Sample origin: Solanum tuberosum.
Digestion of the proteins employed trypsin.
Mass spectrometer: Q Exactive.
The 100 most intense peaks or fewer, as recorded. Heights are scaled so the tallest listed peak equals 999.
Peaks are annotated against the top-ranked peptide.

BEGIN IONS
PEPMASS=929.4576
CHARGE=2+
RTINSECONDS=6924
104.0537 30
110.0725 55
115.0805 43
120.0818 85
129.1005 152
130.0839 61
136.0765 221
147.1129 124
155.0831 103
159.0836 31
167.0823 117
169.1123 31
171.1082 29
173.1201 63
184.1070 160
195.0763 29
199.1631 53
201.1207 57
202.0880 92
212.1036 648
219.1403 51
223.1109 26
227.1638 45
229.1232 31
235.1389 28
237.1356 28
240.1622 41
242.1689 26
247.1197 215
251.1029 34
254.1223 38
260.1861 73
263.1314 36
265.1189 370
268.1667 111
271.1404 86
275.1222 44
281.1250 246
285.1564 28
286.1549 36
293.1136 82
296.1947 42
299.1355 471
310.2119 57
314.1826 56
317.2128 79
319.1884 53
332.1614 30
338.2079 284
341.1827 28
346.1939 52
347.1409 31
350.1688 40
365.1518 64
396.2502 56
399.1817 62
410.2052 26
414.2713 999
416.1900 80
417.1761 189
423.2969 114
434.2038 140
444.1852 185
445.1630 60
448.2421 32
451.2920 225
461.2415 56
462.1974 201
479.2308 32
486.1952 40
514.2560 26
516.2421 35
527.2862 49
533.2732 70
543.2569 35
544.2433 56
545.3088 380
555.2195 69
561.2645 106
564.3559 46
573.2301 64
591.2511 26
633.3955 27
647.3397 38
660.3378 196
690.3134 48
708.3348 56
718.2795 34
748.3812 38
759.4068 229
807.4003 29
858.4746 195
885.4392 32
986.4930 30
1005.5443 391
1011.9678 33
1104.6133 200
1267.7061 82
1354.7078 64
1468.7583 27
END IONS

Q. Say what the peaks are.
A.
mz,ion
147.1129,y(1)
414.2713,y(4)
545.3088,y(5)
660.3378,y(6)
759.4068,y(7)
858.4746,y(8)
1005.5443,y(9)
1104.6133,y(10)
1354.7078,y(12)
1468.7583,y(13)
293.1136,b(2)
130.0839,y(1)-NH3
486.1952,b(4)-H2O
573.2301,b(5)-H2O
265.1189,a(2)
268.1667,int(PGL)
281.1250,int(PNS-H2O)
299.1355,int(PNS)
332.1614,int(SYV-H2O)
350.1688,int(SYV)
410.2052,int(YVF)
461.2415,int(FVVD)
462.1974,int(YPNS)
561.2645,int(PNSYV)
708.3348,int(PNSYVF)
104.0537,immonium M
120.0818,immonium F
136.0765,immonium Y

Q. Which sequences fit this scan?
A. EYPNSYVFVVDMPGLK
Assignment confidence: 99%

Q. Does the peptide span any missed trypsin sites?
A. The peptide contains none.